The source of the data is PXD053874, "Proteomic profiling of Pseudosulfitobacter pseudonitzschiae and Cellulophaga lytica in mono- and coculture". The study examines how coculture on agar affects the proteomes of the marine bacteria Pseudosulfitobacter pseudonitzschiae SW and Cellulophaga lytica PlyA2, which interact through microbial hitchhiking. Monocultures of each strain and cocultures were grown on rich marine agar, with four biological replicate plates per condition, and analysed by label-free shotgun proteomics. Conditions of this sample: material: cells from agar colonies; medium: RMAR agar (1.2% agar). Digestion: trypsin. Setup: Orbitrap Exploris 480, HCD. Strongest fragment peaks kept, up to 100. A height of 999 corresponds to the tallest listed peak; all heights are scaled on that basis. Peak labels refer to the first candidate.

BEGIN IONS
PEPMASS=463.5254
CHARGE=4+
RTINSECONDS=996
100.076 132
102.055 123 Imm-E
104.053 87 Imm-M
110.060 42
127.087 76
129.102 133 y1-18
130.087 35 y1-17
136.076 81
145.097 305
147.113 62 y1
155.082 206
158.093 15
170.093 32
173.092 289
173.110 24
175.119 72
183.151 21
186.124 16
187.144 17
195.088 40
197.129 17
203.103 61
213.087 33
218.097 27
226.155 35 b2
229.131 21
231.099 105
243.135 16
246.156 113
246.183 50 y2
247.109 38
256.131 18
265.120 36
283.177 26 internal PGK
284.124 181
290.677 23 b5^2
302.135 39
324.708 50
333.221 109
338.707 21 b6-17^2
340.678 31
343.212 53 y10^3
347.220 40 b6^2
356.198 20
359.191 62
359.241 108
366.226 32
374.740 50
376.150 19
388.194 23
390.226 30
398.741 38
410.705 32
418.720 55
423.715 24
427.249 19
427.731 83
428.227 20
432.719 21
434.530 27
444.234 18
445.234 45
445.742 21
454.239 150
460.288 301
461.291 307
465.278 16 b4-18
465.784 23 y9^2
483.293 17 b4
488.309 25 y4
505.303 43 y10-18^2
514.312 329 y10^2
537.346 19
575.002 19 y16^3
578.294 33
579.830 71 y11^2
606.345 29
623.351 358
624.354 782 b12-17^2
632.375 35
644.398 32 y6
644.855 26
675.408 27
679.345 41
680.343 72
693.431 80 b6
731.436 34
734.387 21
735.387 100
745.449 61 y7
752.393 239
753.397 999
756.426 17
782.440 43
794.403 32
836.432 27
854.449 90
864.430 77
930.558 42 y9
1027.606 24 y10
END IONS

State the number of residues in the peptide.
Residues: 17.

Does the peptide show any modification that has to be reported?
No modification to report.

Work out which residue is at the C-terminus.
Lysine [K].

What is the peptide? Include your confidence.
KPKEPIMPGKTGVIEVK
Estimated confidence: almost certain
Probable co-eluting peptide: ATEYTLAR/2 at m/z 462.74, with b2 173.09, y1 175.12, y2 246.16, b3 302.14, y3 359.24, y4 460.29, y5 623.35, y6 752.39